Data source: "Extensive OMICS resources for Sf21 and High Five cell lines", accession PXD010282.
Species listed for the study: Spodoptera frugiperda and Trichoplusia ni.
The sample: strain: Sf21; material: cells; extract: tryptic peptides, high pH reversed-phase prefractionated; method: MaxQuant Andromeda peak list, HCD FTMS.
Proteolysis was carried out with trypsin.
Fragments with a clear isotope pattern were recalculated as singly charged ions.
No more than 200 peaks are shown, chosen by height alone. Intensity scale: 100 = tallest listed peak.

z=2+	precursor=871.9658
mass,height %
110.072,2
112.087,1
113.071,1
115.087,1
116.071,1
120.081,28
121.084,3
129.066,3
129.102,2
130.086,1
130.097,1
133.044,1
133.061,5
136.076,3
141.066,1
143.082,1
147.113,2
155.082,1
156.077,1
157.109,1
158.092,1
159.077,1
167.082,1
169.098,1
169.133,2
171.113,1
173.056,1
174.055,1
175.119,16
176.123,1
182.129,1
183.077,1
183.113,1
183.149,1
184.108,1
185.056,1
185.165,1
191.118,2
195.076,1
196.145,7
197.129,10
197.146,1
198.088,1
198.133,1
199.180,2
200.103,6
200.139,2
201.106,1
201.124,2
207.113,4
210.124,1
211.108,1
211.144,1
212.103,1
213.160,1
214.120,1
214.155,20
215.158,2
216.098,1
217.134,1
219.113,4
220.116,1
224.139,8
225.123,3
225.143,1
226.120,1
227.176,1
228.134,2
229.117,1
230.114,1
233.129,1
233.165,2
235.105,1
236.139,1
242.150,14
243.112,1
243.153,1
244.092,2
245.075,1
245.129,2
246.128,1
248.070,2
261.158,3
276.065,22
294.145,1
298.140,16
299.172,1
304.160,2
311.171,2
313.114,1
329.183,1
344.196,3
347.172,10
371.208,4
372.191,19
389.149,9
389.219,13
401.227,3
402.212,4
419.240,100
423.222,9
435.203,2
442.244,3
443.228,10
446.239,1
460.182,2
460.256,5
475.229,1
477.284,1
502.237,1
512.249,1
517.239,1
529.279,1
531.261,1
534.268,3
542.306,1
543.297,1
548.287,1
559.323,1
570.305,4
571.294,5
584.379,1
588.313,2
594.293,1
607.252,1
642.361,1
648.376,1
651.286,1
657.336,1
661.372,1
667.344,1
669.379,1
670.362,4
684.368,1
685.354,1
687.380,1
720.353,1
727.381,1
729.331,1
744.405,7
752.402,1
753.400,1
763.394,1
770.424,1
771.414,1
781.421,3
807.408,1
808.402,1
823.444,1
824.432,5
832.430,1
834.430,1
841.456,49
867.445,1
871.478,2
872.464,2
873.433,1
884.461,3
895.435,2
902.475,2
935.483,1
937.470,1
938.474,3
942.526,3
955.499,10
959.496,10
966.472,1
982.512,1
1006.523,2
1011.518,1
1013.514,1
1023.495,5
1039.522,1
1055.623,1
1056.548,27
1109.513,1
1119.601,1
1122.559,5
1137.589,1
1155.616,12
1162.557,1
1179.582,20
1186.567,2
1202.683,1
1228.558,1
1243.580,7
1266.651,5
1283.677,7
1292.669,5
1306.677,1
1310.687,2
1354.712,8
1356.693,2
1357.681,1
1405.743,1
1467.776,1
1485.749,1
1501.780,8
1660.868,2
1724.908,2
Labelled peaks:
175.119	y1 +R
419.240	y3 +PF
534.268	y4 +D
744.405	y6 +PI
841.456	y7 +P
955.499	y8 +N
1056.548	y9 +T
1155.616	y10 +V
1283.677	y11 +Q
1354.712	y12 +A
1501.780	y13 +F
242.150	b2 +QL
389.219	b3 +F
460.256	b4 +A
588.313	b5 +Q
687.380	b6 +V
902.475	b8 +TN
157.109	y1-H2O
158.092	y1-NH3
401.227	y3-H2O
402.212	y3-NH3
517.239	y4-NH3
727.381	y6-NH3
823.444	y7-H2O
824.432	y7-NH3
938.474	y8-NH3
1039.522	y9-NH3
1266.651	y11-NH3
224.139	b2-H2O
225.123	b2-NH3
371.208	b3-H2O
372.191	b3-NH3
442.244	b4-H2O
443.228	b4-NH3
570.305	b5-H2O
669.379	b6-H2O
670.362	b6-NH3
770.424	b7-H2O
884.461	b8-H2O
1306.677	b12-H2O
214.155	a2
183.113	internal VT-H2O
183.149	internal PI-CO
184.108	internal NP-CO
191.118	internal FA-CO
198.088	internal TN-H2O
200.103	internal AQ
200.139	internal QV-CO
201.124	internal VT
211.144	internal PI
212.103	internal NP
216.098	internal TN
217.134	internal PF-CO
219.113	internal FA
228.134	internal QV
229.117	internal ID
233.165	internal LF-CO
245.129	internal PF
261.158	internal LF
299.172	internal AQV
311.171	internal QVT-H2O
329.183	internal QVT
347.172	internal FAQ
423.222	internal PPID
446.239	internal FAQV
667.344	internal PPIDPF
112.087	imm(R-NH3)
120.081	imm(F)
121.084	imm(F) M+1
176.123	y1 M+1
201.106	internal AQ M+1
215.158	a2 M+1
220.116	internal FA M+1
225.143	b2-H2O M+1
243.153	b2 M+1
Best hit: QLFAQVTNPPIDPFR
Reliability: 99%
Calculated monoisotopic mass: 1741.9152 Da
Precursor mass error: +1.1 ppm
Intensity explained: 66%
Bonds covered: 11 of 14
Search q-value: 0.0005